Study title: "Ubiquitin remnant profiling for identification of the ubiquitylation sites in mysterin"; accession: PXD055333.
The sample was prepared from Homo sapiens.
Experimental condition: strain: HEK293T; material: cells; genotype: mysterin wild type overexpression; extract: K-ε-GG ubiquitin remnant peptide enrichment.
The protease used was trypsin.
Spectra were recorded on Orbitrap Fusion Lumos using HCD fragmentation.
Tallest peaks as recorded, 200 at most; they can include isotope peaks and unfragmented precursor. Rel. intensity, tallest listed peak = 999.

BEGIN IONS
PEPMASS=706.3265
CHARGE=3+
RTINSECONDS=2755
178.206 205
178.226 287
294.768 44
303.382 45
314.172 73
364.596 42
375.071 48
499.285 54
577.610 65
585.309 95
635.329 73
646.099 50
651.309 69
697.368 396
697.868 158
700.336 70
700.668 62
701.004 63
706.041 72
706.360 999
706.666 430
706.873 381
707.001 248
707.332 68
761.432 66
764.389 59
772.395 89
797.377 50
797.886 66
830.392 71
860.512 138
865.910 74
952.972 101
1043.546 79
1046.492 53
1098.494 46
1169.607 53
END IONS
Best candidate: AGEEHYNC[Carbamidomethyl]ISALHK[GG]SMR [0.90]
Mods: carbamidomethylation on C8 and a diglycine remnant of ubiquitin on K14
Calculated monoisotopic mass: 2115.9578 Da
Share of listed intensity explained: 11%
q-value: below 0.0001
Source protein: ATPase WRNIP1 (WRNIP1, Q96S55)
Location: 495-511
Precursor neutral mass: 2115.958 Da
Fragment matches: y5 = 772.395, y8 = 1043.546, y13^2 = 865.910, y4 = 635.329, prec-18^3 = 700.336, prec-18^3 2nd isotope = 701.004, prec-18^3 isotope = 700.668, y12^2 = 797.377